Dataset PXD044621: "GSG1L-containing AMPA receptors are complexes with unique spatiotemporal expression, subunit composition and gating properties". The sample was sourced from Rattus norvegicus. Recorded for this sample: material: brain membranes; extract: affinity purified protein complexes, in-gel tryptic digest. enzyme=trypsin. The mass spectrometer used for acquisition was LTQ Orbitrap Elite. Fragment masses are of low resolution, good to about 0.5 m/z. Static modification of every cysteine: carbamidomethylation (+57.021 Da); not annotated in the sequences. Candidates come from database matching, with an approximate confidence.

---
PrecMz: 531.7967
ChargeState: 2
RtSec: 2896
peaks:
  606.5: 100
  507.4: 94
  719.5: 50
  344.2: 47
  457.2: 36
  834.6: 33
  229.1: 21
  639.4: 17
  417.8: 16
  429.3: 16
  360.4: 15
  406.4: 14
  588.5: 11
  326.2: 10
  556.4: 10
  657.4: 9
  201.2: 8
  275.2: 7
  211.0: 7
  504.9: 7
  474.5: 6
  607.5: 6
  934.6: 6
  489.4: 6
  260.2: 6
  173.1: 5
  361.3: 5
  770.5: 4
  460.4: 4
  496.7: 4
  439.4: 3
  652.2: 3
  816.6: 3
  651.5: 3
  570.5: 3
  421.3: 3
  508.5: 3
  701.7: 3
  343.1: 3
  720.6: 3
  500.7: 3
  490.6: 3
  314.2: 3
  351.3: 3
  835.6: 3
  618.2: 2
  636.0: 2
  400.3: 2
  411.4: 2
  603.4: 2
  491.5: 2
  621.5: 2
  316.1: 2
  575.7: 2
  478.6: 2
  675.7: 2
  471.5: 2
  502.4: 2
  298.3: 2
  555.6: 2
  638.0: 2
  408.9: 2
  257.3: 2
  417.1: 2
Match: [+27.9949]-SLDLVTMKK (0.85)
Modifications: formylation on the N-terminus
Molecular formula: C46H83N11O15S
Theoretical neutral mass: 1061.5791 Da
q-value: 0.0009
Measured neutral mass: 1061.579 Da
Fragment ions:
201.2,a2
229.1,b2
275.2,y2
326.2,b3-H2O
344.2,b3
360.4,y6++
406.4,y3
417.8,y7++
429.3,a4
439.4,b4-H2O
457.2,b4
489.4,y4-H2O
490.6,y4-H2O 13C
507.4,y4
508.5,y4 13C
556.4,b5
588.5,y5-H2O
606.5,y5
607.5,y5 13C
639.4,b6-H2O
657.4,b6
719.5,y6
720.6,y6 13C
770.5,b7-H2O
816.6,y7-H2O
834.6,y7
835.6,y7 13C